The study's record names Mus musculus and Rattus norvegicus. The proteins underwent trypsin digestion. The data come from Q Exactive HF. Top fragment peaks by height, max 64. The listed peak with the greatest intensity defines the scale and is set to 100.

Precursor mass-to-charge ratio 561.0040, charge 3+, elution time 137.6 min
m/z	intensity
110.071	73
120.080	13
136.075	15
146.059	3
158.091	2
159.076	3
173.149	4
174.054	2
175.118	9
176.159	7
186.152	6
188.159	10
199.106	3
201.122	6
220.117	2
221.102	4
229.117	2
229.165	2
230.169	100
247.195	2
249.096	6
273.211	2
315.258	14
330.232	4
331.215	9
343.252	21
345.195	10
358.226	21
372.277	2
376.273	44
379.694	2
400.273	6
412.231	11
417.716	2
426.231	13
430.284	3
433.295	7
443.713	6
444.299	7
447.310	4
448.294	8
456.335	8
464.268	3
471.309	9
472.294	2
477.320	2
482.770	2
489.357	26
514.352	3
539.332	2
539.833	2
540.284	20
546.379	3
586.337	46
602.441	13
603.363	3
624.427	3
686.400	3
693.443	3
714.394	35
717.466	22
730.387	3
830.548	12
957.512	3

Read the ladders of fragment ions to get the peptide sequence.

Neutral precursor mass: 1679.990 Da, from m/z 561.0040 at charge 3+.

y ladder as read from the C-terminus, with water plus a proton (19.018) as the base:
y1 376.273: +357.255 = K(+229.16)
y2 489.357: +113.084 = L/I
y3 602.441: +113.084 = L/I
y4 717.466: +115.025 = D
y5 830.548: +113.082 = L/I
From the final y ion to the full peptide (MH+): 850.45 = a gap that this step does not resolve

In the b series, reading runs from the N-terminus and begins at a proton (1.007):
b1 358.226: +357.219 = Q with the terminal +229.16
b2 471.309: +113.083 = L/I
b3 586.337: +115.028 = D
b4 714.394: +128.057 = Q

The complement of y 830.548 lies 137.06 from b 714.394: H

The peptide assignment is [TMT6plex]-QLDQHLDILK[TMT6plex], for which the calculated mass is 1679.998 Da. The mass differences alone cannot distinguish L from I.

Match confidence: 99%
Peak assignments: imm. H 110.07; internal-LD-CO 201.12; internal-LD 229.12; tag ion 230.17; a(1) 330.23; b(1) 358.23; y(1) 376.27; b(5)-NH3^2 417.72; b(5)^2 426.23; b(2) 471.31; b(6)^2 482.77; y(2) 489.36; y(7)-H2O^2 539.33; y(7)-H2O^2 M+1 539.83; b(7)^2 540.28; b(3) 586.34; y(3) 602.44; a(4) 686.40; b(4) 714.39; y(4) 717.47; y(5) 830.55